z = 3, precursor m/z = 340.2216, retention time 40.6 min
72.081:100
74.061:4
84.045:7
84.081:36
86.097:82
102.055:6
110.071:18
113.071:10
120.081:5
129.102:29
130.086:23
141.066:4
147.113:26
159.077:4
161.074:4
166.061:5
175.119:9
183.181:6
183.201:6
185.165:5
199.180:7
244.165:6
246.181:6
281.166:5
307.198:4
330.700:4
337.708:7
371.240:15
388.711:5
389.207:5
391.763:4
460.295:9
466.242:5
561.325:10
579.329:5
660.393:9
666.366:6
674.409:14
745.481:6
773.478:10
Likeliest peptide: VHRPAVLVK
ID confidence: high
Other candidates: n/a
Molecular formula: C47H83N15O10 | Monoisotopic mass: 1017.6447 Da | Intensity explained: 72% | Backbone bonds with an ion: 6 of 8 | Measured neutral mass: 1017.643 Da | Residues the ladder does not order: R3-A5
Ion assignments: {"imm(V)": 72.08, "y1(2+)": 74.06, "imm(K-NH3)": 84.08, "imm(L/I)": 86.10, "imm(H)": 110.07, "y1-H2O": 129.10, "y1-NH3": 130.09, "y1": 147.11, "y2": 246.18, "b5(2+)": 281.17, "y8(3+)": 307.20, "b6(2+)": 330.70, "y7(2+)": 391.76, "y8(2+)": 460.30, "b5": 561.33, "b6": 660.39, "a7": 745.48, "b7": 773.48}

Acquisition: The sample derives from Homo sapiens. The sample: material: high-grade serous ovarian tumour tissue; clinical group: high-grade serous ovarian cancer. Cleaved with trypsin. For these spectra the fragmentation method was HCD.